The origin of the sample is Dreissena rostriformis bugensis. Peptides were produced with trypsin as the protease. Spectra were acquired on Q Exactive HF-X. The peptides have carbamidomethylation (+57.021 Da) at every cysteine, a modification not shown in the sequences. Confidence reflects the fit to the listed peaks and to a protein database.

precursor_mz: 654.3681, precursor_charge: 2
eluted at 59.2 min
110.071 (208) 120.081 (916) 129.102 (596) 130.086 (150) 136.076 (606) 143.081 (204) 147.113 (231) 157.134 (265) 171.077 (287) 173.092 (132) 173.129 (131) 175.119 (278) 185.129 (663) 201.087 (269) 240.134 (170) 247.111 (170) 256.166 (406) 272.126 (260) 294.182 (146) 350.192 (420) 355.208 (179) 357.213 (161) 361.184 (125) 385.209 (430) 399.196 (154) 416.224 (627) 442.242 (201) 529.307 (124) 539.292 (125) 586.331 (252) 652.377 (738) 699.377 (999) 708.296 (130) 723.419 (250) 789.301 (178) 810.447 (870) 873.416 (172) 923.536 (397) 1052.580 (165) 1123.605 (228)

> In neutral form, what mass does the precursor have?
1306.722 Da, where the mass equals 2 times (m/z − 1.00728).

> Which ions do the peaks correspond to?
147.113: y_1 | 355.208: y_3 | 442.242: y_4 | 652.377: y_6 | 723.419: y_7 | 810.447: y_8 | 923.536: y_9 | 1052.580: y_10 | 1123.605: y_11 | 185.129: b_2 | 256.166: b_3 | 385.209: b_4 | 129.102: y_1-18 | 130.086: y_1-17 | 157.134: a_2 | 357.213: a_4 | 143.081: AA internal | 173.092: AE-28 internal | 201.087: AE internal | 272.126: AAE internal | 110.071: imm(H)

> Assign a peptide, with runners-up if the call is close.
1) IAAEISAPLSHAK: firm

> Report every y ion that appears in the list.
y1, y3, y4, y6, y7, y8, y9, y10 and y11.

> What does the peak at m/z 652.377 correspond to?
m/z 652.377 corresponds to y_6, i.e. the last 6 residues (PLSHAK), charge 1+.